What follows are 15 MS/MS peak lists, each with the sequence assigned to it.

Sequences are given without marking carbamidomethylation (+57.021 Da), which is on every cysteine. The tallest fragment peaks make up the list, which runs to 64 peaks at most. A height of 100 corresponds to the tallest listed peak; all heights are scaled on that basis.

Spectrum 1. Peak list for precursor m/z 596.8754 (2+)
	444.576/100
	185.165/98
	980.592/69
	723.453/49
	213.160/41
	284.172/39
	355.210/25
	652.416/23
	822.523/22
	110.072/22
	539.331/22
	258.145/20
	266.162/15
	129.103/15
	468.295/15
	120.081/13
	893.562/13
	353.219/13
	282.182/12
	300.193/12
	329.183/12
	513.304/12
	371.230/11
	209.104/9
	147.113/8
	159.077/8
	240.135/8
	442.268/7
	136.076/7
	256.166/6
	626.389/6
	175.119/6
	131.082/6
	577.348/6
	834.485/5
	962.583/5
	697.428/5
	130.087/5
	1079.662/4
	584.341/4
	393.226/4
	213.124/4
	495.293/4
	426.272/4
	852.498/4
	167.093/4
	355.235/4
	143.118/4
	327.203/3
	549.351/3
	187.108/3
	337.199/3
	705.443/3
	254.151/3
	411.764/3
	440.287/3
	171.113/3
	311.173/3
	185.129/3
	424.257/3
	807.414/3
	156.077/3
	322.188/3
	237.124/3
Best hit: LVSAVAIALAHK, 99%
Fragment assignments: 110.07 = H immonium | 129.10 = y1-18 | 130.09 = y1-17 | 131.08 = int. SA-28 | 143.12 = int. AV-28 | 147.11 = y1 | 159.08 = int. SA | 171.11 = int. AV | 185.13 = int. AI | 185.17 = a2 | 187.11 = int. VS | 209.10 = int. AH | 213.16 = b2 | 240.14 = int. VSA-18 | 256.17 = int. AIA | 258.15 = int. VSA | 266.16 = y2-18 | 282.18 = b3-18 | 284.17 = y2 | 300.19 = b3 | 322.19 = int. LAH | 329.18 = int. SAVA | 337.20 = y3-18 | 353.22 = b4-18 | 355.21 = y3 | 355.24 = int. AVAI | 371.23 = b4 | 393.23 = int. ALAH | 411.76 = y8^2 | 468.30 = y4 | 539.33 = y5 | 652.42 = y6 | 723.45 = y7 | 822.52 = y8 | 893.56 = y9 | 962.58 = y10-18 | 980.59 = y10 | 1079.66 = y11

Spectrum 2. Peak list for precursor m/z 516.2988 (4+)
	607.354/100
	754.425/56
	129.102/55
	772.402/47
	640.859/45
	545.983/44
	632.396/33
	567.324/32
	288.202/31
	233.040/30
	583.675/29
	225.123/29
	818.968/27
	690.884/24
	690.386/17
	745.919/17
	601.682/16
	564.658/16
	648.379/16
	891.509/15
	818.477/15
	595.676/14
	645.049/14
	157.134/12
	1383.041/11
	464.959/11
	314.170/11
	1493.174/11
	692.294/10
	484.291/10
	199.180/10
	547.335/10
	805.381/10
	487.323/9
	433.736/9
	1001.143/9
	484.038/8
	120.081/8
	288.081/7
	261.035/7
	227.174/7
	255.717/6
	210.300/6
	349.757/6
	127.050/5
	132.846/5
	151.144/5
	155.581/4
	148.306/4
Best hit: [Acetyl]-SIALKQVFNKDKTFRPK, 99%
Fragment assignments: 120.08 = F immonium | 129.10 = y1-18 | 225.12 = b2-18 | 314.17 = b3 | 484.04 = y16^4 | 484.29 = y16^4 13C | 545.98 = y13^3 | 547.34 = y4 | 567.32 = y9^2 | 583.68 = y14^3 | 607.35 = y15^3 | 640.86 = y10^2 | 645.05 = y16^3 | 648.38 = y5 | 690.39 = y11^2 | 690.88 = y11^2 13C | 754.43 = y12^2 | 818.48 = y13^2 | 891.51 = y7

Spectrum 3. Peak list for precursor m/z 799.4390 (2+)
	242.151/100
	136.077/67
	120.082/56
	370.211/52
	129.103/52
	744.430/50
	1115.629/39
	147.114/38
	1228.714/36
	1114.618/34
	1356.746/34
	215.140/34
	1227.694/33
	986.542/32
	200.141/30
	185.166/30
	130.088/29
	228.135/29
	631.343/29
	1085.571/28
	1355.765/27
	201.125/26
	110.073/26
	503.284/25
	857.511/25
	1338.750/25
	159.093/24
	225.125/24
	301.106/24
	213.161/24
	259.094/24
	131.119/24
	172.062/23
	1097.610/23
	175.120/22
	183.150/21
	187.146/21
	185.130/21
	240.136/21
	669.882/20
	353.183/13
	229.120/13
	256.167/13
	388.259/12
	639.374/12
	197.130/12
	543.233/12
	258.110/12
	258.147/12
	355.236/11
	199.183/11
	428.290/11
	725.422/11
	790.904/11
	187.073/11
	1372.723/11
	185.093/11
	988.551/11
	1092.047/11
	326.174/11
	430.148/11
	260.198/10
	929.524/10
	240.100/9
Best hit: IQQLQEILQDLQK picked at isotope +1, 90%
Fragment assignments: 129.10 = y1-18 | 130.09 = y1-17 | 147.11 = y1 | 225.13 = b2-17 | 242.15 = b2 | 258.15 = y2-17 | 353.18 = b3-17 | 355.24 = int. ILQ | 370.21 = b3 | 388.26 = y3 | 503.28 = y4 | 631.34 = y5 | 744.43 = y6 | 857.51 = y7 | 1114.62 = y9 | 1115.63 = y9 13C | 1227.69 = y10 | 1338.75 = y11-17 | 1355.77 = y11

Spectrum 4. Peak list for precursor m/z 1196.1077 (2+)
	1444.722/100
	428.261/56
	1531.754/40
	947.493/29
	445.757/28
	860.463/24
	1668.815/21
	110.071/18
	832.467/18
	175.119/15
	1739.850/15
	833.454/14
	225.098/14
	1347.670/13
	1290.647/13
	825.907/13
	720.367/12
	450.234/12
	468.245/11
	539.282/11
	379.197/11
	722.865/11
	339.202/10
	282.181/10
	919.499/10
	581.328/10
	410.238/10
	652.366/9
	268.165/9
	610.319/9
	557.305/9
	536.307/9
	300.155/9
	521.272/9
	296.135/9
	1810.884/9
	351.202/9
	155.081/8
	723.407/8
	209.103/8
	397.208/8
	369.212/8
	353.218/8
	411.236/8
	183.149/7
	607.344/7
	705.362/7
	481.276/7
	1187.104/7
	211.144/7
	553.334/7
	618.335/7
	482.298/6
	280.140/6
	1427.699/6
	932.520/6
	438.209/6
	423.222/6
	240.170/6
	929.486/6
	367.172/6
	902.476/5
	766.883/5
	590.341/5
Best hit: LEGPLAAAHSPGPCTVLYEGPVR, 98%
Fragment assignments: 110.07 = H immonium | 155.08 = int. GP | 175.12 = y1 | 183.15 = int. PL-28 | 209.10 = int. AH | 211.14 = int. PL | 225.10 = int. HS | 268.17 = int. GPL | 280.14 = int. AAH | 282.18 = int. PLA | 296.14 = int. AHS | 300.16 = b3 | 339.20 = int. GPLA | 353.22 = int. PLAA | 367.17 = int. AAHS | 369.21 = a4 | 379.20 = b4-18 | 397.21 = b4 | 411.24 = y4-17 | 428.26 = y4 | 553.33 = a6 | 557.31 = y5 | 581.33 = b6 | 652.37 = b7 | 720.37 = y6 | 722.87 = y13^2 | 723.41 = b8 | 825.91 = y15-18^2 | 832.47 = a9 | 833.45 = y7 | 860.46 = b9 | 919.50 = a10 | 929.49 = b10-18 | 932.52 = y8 | 947.49 = b10 | 1187.10 = p-18^2 | 1290.65 = y11 | 1347.67 = y12 | 1427.70 = y13-17 | 1444.72 = y13 | 1531.75 = y14 | 1668.82 = y15 | 1739.85 = y16 | 1810.88 = y17

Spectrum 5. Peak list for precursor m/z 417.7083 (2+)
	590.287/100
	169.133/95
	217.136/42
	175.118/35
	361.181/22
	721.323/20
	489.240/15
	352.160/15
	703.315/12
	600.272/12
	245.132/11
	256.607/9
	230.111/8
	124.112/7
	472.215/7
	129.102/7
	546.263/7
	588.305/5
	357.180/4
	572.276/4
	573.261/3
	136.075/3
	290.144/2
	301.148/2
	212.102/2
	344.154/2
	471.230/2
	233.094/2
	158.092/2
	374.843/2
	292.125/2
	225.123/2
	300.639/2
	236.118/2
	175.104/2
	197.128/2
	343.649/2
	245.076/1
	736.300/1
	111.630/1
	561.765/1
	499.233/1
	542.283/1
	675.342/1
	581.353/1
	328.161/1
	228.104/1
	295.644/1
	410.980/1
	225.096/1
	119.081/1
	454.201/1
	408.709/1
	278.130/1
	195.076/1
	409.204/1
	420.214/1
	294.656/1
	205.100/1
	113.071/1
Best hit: LMTQADR, 99%
Fragment assignments: 158.09 = y1-17 | 175.12 = y1 | 205.10 = int. MT-28 | 212.10 = int. TQ-18 | 217.14 = a2 | 230.11 = int. TQ | 233.09 = int. MT | 236.12 = y4-18^2 | 245.13 = b2 | 290.14 = y2 | 295.64 = y5^2 | 301.15 = int. TQA | 344.15 = y3-17 | 352.16 = y6-18^2 | 361.18 = y3 | 408.71 = p-18^2 | 471.23 = y4-18 | 472.22 = y4-17 | 489.24 = y4 | 572.28 = y5-18 | 573.26 = y5-17 | 590.29 = y5 | 703.32 = y6-18 | 721.32 = y6

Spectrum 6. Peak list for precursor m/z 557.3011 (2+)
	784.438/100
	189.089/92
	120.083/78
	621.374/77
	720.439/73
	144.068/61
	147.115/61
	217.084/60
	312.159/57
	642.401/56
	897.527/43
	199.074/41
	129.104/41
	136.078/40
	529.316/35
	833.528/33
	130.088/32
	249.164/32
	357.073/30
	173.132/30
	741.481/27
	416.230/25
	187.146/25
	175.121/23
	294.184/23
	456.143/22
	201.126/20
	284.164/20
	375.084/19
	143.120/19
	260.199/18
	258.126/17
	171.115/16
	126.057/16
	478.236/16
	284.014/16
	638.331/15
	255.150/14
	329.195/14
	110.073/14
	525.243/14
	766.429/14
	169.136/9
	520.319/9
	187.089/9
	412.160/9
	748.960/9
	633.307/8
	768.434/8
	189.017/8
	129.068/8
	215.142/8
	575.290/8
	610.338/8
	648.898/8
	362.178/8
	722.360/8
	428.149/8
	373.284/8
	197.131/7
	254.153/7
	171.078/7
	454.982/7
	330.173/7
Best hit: DTLYTM[Oxidation]LIK, 99%
Fragment assignments: 129.10 = y1-18 | 130.09 = y1-17 | 136.08 = Y immonium | 147.12 = y1 | 189.09 = a2 | 199.07 = b2-18 | 217.08 = b2 | 260.20 = y2 | 312.16 = b3-18 | 330.17 = b3 | 362.18 = int. TM[Oxidation]L | 373.28 = y3 | 412.16 = int. YTM[Oxidation] | 520.32 = y4 | 525.24 = int. LYTM[Oxidation] | 621.37 = y5 | 720.44 = y6-64 | 766.43 = y6-18 | 784.44 = y6 | 833.53 = y7-64 | 897.53 = y7

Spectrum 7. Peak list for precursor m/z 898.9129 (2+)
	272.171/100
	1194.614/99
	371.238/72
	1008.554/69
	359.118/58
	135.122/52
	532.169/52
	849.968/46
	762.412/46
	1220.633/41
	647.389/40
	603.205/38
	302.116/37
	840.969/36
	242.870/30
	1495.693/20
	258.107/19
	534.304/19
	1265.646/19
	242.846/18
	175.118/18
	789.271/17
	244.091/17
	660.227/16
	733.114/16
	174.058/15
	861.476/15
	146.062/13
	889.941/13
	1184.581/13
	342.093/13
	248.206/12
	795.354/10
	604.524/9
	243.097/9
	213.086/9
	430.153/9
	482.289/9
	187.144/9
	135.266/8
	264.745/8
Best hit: [Carbamyl]-MQNDAGEFVDLYVPR, 90%
Fragment assignments: 175.12 = y1 | 244.09 = int. DAG | 258.11 = int. AGE | 272.17 = y2 | 371.24 = y3 | 534.30 = y4 | 647.39 = y5 | 762.41 = y6 | 789.27 = b7 | 861.48 = y7 | 1008.55 = y8 | 1194.61 = y10 | 1265.65 = y11

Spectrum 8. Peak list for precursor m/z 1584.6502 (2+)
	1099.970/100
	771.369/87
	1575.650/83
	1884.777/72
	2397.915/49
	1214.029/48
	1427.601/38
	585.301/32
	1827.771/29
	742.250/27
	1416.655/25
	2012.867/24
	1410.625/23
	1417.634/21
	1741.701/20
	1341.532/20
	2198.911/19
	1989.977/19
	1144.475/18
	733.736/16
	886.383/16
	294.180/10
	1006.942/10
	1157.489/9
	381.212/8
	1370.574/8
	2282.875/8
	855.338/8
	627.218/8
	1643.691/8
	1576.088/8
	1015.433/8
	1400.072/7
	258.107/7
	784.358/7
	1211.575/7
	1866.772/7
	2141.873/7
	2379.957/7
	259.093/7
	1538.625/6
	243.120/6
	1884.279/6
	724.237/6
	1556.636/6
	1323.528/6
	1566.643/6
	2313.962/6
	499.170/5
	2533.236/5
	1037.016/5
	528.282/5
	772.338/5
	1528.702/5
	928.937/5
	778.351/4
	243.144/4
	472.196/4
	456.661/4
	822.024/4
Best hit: [Gln->pyro-Glu]-QEEEQDLDGEKGPSSEGPEEEDGEGFSFK, 99%
Fragment assignments: 258.11 = int. EQ | 259.09 = int. EE | 294.18 = y2 | 381.21 = y3 | 499.17 = b4 | 528.28 = y4 | 585.30 = y5 | 627.22 = b5 | 724.24 = b6-18 | 742.25 = b6 | 771.37 = y7 | 855.34 = b7 | 886.38 = y8 | 1006.94 = y19^2 | 1015.43 = y9 | 1099.97 = y21^2 | 1144.48 = y10 | 1157.49 = y22^2 | 1214.03 = y23^2 | 1323.53 = b12-18 | 1341.53 = b12 | 1370.57 = y12 | 1400.07 = y26^2 | 1427.60 = y13 | 1538.63 = y14-18 | 1556.64 = y14 | 1575.65 = p-18^2 | 1643.69 = y15 | 1741.70 = b16 | 1827.77 = y17 | 1866.77 = y18-18 | 1884.78 = y18 | 2012.87 = y19 | 2141.87 = y20 | 2198.91 = y21 | 2282.88 = b21 | 2313.96 = y22 | 2379.96 = b22-18 | 2397.92 = b22

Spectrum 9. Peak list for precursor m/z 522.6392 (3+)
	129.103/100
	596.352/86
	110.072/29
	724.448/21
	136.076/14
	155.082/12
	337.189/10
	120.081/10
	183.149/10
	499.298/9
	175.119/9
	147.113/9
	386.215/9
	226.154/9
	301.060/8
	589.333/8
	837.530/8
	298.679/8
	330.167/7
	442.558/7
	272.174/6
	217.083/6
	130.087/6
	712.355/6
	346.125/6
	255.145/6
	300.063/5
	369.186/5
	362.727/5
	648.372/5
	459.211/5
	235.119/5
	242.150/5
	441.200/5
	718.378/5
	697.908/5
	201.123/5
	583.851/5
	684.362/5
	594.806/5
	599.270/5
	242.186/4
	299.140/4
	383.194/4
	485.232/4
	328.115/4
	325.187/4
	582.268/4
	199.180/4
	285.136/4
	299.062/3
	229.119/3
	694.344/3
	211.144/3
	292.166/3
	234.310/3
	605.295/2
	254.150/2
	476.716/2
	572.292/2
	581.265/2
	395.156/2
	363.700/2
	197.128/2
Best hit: [Carbamyl]-KVESELIKPINPR, 99%
Fragment assignments: 175.12 = y1 | 254.15 = b2-17 | 255.15 = y2-17 | 272.17 = y2 | 298.68 = y5^2 | 325.19 = int. PIN | 328.12 = int. ESE-18 | 330.17 = int. SEL | 346.13 = int. ESE | 362.73 = y6^2 | 369.19 = y3-17 | 383.19 = b3-17 | 386.22 = y3 | 459.21 = int. ESEL | 499.30 = y4 | 583.85 = y10^2 | 596.35 = y5 | 599.27 = b5-17 | 648.37 = y11^2 | 697.91 = y12^2 | 712.36 = b6-17 | 724.45 = y6 | 837.53 = y7

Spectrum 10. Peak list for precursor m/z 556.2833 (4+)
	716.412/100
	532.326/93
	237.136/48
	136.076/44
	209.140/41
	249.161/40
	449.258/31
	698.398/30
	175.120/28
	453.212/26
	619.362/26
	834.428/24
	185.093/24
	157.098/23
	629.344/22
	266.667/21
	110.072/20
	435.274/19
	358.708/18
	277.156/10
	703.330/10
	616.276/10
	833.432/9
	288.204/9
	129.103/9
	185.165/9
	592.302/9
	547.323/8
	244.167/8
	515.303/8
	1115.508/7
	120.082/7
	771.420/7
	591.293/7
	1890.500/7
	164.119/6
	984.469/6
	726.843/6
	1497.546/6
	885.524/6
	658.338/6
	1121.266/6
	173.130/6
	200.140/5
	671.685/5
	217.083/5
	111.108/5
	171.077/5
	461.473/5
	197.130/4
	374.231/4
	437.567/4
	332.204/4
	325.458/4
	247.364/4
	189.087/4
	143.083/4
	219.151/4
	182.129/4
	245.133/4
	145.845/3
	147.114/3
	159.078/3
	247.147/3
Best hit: HVTDYKTSESTGSLPSPFLR, 90%
Fragment assignments: 110.07 = H immonium | 120.08 = F immonium | 136.08 = Y immonium | 157.10 = int. PS-28 | 159.08 = int. TG | 171.08 = int. TS-18 | 175.12 = y1 | 185.09 = int. PS | 189.09 = int. TS | 209.14 = a2 | 217.08 = int. TD | 237.14 = b2 | 266.67 = y4^2 | 288.20 = y2 | 358.71 = y6^2 | 435.27 = y3 | 453.21 = b4 | 515.30 = y4-17 | 532.33 = y4 | 616.28 = b5 | 619.36 = y5 | 698.40 = y6-18 | 716.41 = y6

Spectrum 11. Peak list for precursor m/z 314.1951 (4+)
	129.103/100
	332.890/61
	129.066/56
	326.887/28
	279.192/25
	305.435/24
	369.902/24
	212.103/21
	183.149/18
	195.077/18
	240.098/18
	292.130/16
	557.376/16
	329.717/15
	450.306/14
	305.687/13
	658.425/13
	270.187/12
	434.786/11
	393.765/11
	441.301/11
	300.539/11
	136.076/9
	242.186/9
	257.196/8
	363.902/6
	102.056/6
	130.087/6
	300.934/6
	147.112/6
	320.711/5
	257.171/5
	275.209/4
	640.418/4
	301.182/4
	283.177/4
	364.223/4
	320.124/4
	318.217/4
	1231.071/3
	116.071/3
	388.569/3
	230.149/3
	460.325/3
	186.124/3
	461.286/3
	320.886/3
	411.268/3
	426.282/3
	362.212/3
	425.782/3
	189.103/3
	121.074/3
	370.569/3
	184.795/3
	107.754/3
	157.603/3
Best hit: EQPLKTPGKKK, 99%
Fragment assignments: 102.06 = a1 | 129.10 = y1-18 | 130.09 = y1-17 | 147.11 = y1 | 240.10 = b2-18 | 257.20 = y2-18 | 275.21 = y2 | 279.19 = y5^2 | 283.18 = int. PGK | 300.54 = y8^3 | 320.71 = y6-18^2 | 329.72 = y6^2 | 332.89 = y9^3 | 393.77 = y7^2 | 441.30 = y8-18^2 | 450.31 = y8^2 | 460.33 = y4 | 557.38 = y5 | 640.42 = y6-18 | 658.43 = y6

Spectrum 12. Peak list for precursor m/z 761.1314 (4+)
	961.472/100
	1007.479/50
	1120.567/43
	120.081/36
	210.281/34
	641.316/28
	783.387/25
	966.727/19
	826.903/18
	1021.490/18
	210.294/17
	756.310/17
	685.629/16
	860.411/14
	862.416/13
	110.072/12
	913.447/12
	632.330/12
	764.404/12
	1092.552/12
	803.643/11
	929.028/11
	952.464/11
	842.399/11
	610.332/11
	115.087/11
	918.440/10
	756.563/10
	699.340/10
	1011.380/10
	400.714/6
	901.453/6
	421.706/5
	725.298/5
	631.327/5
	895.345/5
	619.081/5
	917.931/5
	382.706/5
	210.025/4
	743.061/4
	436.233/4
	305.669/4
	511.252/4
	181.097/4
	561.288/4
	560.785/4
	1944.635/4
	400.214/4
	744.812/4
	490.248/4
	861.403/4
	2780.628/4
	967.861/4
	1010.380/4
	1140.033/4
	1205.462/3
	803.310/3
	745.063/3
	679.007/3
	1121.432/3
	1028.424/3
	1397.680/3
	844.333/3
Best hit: SRELSAESFLPTASPAPHAAPCPGPPPGSR, 90%
Fragment assignments: 110.07 = H immonium | 120.08 = F immonium | 305.67 = y6^2 | 382.71 = y8^2 | 421.71 = b8-18^2 | 511.25 = y10^2 | 560.79 = b10^2 | 561.29 = b10^2 13C | 610.33 = y6 | 641.32 = y20^3 | 679.01 = y21^3 | 699.34 = y14^2 | 764.40 = y8 | 783.39 = y16^2 | 826.90 = y17^2 | 842.40 = b8-18 | 860.41 = b8 | 862.42 = y18^2 | 952.46 = y20-18^2 | 961.47 = y20^2 | 1007.48 = b9 | 1021.49 = y10 | 1120.57 = b10 | 1397.68 = y14

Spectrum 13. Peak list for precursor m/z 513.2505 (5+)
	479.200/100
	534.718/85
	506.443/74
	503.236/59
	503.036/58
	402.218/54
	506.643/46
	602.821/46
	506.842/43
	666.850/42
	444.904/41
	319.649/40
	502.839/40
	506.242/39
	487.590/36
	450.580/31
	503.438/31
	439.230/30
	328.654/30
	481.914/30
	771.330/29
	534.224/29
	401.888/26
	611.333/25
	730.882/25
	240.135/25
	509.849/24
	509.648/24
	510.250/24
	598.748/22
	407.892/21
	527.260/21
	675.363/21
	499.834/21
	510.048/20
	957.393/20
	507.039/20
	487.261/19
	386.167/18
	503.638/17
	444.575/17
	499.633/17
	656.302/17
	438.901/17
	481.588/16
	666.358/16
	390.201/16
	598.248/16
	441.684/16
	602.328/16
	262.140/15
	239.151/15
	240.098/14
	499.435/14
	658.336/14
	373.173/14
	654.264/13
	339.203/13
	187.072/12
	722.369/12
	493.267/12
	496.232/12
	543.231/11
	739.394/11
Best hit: QKVEKVKHEDQQQGEDEHQDK, 90%
Fragment assignments: 187.07 = int. GE | 239.15 = b2-18 | 240.14 = b2-17 | 262.14 = y2 | 319.65 = y5-18^2 | 328.65 = y5^2 | 339.20 = b3-17 | 373.17 = y3-17 | 386.17 = y6^2 | 390.20 = y3 | 407.89 = b10^3 | 441.68 = y7-18^2 | 450.58 = b11^3 | 479.20 = y8^2 | 493.27 = b12^3 | 509.65 = p-18^5 | 509.85 = p-17^5 | 510.05 = p-17^5 13C | 510.25 = p-17^5 13C2 | 527.26 = y4 | 534.22 = y9-18^2 | 534.72 = y9-17^2 | 543.23 = y9^2 | 598.25 = y10-18^2 | 598.75 = y10-17^2 | 602.33 = b10-18^2 | 602.82 = b10-17^2 | 611.33 = b10^2 | 656.30 = y5 | 666.36 = b11-18^2 | 666.85 = b11-17^2 | 675.36 = b11^2 | 730.88 = b12-17^2 | 739.39 = b12^2 | 771.33 = y6 | 957.39 = y8

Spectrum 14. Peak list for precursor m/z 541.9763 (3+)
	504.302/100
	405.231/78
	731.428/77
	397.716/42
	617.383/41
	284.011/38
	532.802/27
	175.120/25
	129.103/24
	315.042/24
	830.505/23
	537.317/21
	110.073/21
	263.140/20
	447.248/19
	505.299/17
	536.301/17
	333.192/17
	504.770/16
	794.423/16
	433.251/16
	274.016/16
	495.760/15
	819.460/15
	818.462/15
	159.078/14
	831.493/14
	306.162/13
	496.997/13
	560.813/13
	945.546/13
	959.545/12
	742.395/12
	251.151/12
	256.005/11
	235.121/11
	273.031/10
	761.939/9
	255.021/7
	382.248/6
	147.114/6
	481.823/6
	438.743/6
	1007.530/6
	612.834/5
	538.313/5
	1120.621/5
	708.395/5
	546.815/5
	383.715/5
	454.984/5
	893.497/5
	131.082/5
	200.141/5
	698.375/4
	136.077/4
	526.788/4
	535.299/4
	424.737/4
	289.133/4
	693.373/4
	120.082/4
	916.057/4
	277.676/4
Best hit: TGKLHQEVNLVVMR, 99%
Fragment assignments: 110.07 = H immonium | 131.08 = a2 | 159.08 = b2 | 175.12 = y1 | 251.15 = int. LH | 289.13 = y2-17 | 306.16 = y2 | 333.19 = b6^2 | 382.25 = b4-18 | 397.72 = b7^2 | 405.23 = y3 | 438.74 = b8-17^2 | 447.25 = b8^2 | 495.76 = b9-17^2 | 504.30 = y4 | 535.30 = y9-18^2 | 536.30 = p-17^3 | 537.32 = b5 | 560.81 = b10^2 | 612.83 = y10^2 | 617.38 = y5 | 731.43 = y6 | 761.94 = y13^2 | 794.42 = b7 | 830.51 = y7 | 893.50 = b8 | 959.55 = y8 | 1007.53 = b9 | 1120.62 = b10

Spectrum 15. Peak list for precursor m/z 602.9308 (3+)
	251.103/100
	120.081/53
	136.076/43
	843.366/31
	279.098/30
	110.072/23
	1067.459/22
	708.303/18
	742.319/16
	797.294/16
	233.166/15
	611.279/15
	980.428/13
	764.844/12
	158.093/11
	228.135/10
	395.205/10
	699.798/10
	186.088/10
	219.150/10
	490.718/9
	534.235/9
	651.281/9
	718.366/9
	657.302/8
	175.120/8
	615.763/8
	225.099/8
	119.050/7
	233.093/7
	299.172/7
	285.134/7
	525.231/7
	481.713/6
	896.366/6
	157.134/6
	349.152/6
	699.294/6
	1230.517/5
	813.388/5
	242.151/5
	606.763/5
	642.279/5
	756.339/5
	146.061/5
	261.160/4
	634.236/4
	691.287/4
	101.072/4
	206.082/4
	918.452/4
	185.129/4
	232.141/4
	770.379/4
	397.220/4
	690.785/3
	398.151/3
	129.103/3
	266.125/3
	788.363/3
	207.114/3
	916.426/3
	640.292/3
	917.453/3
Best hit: DYINAYSHTMSEYGR, 99%
Fragment assignments: 110.07 = H immonium | 136.08 = Y immonium | 158.09 = y1-17 | 175.12 = y1 | 186.09 = int. NA | 225.10 = int. SH | 228.14 = int. IN | 232.14 = y2 | 251.10 = a2 | 279.10 = b2 | 299.17 = int. INA | 349.15 = int. NAY | 395.21 = y3 | 481.71 = y8-18^2 | 490.72 = y8^2 | 525.23 = y9-18^2 | 534.24 = y9^2 | 606.76 = y10-18^2 | 611.28 = y5 | 615.76 = y10^2 | 642.28 = b11^2 | 651.28 = y11^2 | 699.29 = y12-18^2 | 699.80 = y12-17^2 | 708.30 = y12^2 | 742.32 = y6 | 756.34 = y13-17^2 | 764.84 = y13^2 | 843.37 = y7 | 980.43 = y8 | 1067.46 = y9 | 1230.52 = y10

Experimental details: The sample material stems from Homo sapiens. Peptides were generated by digestion with trypsin. Note that fragmentation was by HCD.